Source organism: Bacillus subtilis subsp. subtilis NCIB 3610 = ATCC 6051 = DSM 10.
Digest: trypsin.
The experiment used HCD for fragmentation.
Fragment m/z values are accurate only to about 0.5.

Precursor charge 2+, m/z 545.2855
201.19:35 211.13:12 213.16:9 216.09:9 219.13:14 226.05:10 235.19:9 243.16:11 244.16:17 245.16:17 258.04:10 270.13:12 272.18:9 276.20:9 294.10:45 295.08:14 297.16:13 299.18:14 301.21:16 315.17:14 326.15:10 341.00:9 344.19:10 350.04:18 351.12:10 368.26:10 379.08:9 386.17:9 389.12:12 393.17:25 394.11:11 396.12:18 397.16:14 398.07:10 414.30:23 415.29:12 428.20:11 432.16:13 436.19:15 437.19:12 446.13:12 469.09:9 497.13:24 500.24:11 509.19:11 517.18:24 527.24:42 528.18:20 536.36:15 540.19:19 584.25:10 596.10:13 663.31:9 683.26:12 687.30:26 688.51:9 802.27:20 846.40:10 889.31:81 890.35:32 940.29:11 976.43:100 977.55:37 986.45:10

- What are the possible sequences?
  LSSDFFVFK
ID confidence: confident

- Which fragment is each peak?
  294.10 y2 | 393.17 y3 | 540.19 y4 | 687.30 y5 | 344.19 y5²⁺ | 802.27 y6 | 889.31 y7 | 976.43 y8 | 201.19 b2 | 270.13 b3-H2O | 536.36 p-H2O²⁺ | 890.35 y7 M+1 | 977.55 y8 M+1